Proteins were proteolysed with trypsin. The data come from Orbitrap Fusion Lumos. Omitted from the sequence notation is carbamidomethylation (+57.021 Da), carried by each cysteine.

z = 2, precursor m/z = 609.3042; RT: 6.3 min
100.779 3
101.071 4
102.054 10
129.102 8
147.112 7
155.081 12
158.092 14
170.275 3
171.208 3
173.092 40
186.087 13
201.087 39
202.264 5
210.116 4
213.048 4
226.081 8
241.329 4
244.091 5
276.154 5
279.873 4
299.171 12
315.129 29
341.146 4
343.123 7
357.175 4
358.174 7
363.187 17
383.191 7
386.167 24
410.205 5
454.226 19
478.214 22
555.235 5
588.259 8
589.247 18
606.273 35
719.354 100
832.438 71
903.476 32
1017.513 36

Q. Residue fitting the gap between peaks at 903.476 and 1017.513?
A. The distance between the peaks is 114.037, which fits the residue mass of asparagine (N), 114.043.

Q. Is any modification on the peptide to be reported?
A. Modifications to report: none.

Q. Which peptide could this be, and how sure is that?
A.
- AENALLQDSEK [high]

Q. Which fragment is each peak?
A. 147.112 -> y1, 276.154 -> y2, 363.187 -> y3, 478.214 -> y4, 606.273 -> y5, 719.354 -> y6, 832.438 -> y7, 903.476 -> y8, 1017.513 -> y9, 201.087 -> b2, 315.129 -> b3, 386.167 -> b4, 129.102 -> y1-H2O, 588.259 -> y5-H2O, 589.247 -> y5-NH3, 173.092 -> a2, 358.174 -> a4, 158.092 -> int(NA-CO), 186.087 -> int(NA), 226.081 -> int(EN-H2O), 244.091 -> int(EN), 299.171 -> int(NAL), 357.175 -> int(LQD), 101.071 -> immonium Q, 102.054 -> immonium E

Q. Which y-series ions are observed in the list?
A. y1, y2, y3, y4, y5, y6, y7, y8 and y9.

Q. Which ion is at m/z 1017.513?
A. The identity of the m/z 1017.513 peak is y9: the last 9 residues (NALLQDSEK), charge 1+.

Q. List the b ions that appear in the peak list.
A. b2, b3 and b4.

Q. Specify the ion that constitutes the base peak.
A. That's y6 at m/z 719.354, in other words the last 6 residues (LQDSEK), charge 1+.